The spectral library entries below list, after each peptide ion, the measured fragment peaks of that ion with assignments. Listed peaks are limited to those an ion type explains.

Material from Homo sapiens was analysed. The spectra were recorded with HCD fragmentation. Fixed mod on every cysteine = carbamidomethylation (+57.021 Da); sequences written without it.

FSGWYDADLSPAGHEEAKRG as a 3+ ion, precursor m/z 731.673
    120.08; 540 = imm F
    136.08; 123 = imm Y
    159.09; 347 = imm W
    207.11; 277 = a2
    216.11; 127 = internal-GW-CO
    235.11; 199 = b2
    244.11; 188 = internal-GW
    274.12; 192 = b3-H2O
    292.13; 105 = b3
    331.14; 95 = internal-SGW
    450.21; 354 = a4
    478.21; 105 = b4
    526.27; 275 = y10^2+
    569.78; 193 = y11^2+
    626.33; 154 = y12^2+
    683.84; 158 = y13^2+
    719.36; 409 = y14^2+
    776.87; 755 = y15^2+
    858.40; 999 = y16^2+
    951.44; 103 = y17^2+
    979.95; 436 = y18^2+
    1023.47; 191 = y19^2+
    1023.97; 350 = y19^2+ iso1
    1051.53; 328 = y10
    1138.56; 114 = y11
Reliability: 99%